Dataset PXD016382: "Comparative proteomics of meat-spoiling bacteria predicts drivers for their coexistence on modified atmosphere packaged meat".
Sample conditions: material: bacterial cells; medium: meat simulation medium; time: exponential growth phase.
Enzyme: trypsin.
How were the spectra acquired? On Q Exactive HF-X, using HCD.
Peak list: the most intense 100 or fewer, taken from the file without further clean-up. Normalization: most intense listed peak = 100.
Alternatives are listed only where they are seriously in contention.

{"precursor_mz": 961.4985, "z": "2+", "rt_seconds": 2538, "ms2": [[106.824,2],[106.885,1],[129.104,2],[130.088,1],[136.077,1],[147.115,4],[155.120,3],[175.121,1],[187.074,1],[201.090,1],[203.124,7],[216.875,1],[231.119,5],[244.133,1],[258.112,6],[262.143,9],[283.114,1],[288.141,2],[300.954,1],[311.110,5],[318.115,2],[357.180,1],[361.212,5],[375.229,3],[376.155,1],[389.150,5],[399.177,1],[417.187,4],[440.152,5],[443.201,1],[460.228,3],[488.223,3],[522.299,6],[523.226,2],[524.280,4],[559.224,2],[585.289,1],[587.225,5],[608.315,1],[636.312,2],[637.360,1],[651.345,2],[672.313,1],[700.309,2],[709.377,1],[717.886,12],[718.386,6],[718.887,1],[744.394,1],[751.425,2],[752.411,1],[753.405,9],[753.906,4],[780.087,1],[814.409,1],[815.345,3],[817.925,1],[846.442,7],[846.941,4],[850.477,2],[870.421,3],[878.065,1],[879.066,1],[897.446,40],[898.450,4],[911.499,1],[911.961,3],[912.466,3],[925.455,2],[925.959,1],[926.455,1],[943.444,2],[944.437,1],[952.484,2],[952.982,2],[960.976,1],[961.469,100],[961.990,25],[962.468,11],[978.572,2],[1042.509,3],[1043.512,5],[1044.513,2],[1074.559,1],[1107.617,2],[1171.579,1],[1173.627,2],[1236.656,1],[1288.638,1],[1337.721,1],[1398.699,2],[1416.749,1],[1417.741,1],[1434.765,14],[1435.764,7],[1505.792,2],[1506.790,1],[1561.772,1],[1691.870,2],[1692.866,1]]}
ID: VMGEAPTEEKVNLYVDK
Certainty: 99%
Modifications: none | Calculated mass: 1920.9503 Da | Backbone bonds with an ion: 16 of 16
Identified fragments:
y1+ +K: 147.115
y2+ +D: 262.143
y3+ +V: 361.212
y4+ +Y: 524.280
y5+ +L: 637.360
y7+ +VN: 850.477
y8+ +K: 978.572
y9+ +E: 1107.617
y10+ +E: 1236.656
y11+ +T: 1337.721
y12+ +P: 1434.765
y12++: 717.886
y13+ +A: 1505.792
y13++: 753.405
y14++ +E: 817.925
y15+ +G: 1691.870
y15++: 846.442
y16++ +M: 911.961
b2+ +VM: 231.119
b3+ +G: 288.141
b4+ +E: 417.187
b5+ +A: 488.223
b11+: 1171.579
b13+ +NL: 1398.699
b14+ +Y: 1561.772
y1-H2O+: 129.104
y1-NH3+: 130.088
y2-H2O+: 244.133
y12-H2O+: 1416.749
y12-NH3++: 709.377
y13-H2O++: 744.394
b4-H2O+: 399.177
a2+: 203.124
a5+: 460.228
prec-H2O++: 952.484
internal-GE: 187.074
internal-EA: 201.090
internal-GEA: 258.112
internal-MGE: 318.115
imm(Y): 136.077
y12++ iso1: 718.386
y12++ iso2: 718.887
y13++ iso1: 753.906
y15++ iso1: 846.941
y16++ iso1: 912.466
prec-H2O++ iso1: 952.982
y12-H2O+ iso1: 1417.741
y12+ iso1: 1435.764
y13+ iso1: 1506.790
y15+ iso1: 1692.866